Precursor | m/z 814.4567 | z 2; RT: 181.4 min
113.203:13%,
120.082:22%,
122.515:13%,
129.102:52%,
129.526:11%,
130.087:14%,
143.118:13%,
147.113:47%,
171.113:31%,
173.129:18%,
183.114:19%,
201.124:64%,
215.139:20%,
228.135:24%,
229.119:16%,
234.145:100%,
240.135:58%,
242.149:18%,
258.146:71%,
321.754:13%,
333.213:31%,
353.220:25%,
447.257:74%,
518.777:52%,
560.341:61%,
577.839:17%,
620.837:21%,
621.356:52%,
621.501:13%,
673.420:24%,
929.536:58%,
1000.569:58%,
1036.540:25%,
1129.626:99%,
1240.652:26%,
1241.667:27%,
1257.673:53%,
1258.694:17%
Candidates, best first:
1) GLSLQEAQQILNVSK (0.99)
Modifications: none
Monoisotopic mass: 1626.8941 Da
Matched intensity: 77%
Bond coverage: 12 of 14
Precursor neutral mass: 1626.899 Da
Annotated peaks: y1-18 at 129.102 | y1-17 at 130.087 | a2 at 143.118 | y1 at 147.113 | b2 at 171.113 | LS-28 internal at 173.129 | LS-18 internal at 183.114 | LS internal at 201.124 | LN internal at 228.135 | y2 at 234.145 | b3-18 at 240.135 | LQ internal at 242.149 | b3 at 258.146 | y3 at 333.213 | b4-18 at 353.220 | y4 at 447.257 | y5 at 560.341 | y11-17(2+) at 620.837 | y6 at 673.420 | y8 at 929.536 | y9 at 1000.569 | y10 at 1129.626 | y11-17 at 1240.652 | y11 at 1257.673

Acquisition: Species sampled: Homo sapiens. The sample: method: Q Exactive, LC-MS/MS. Ions fragmented via HCD.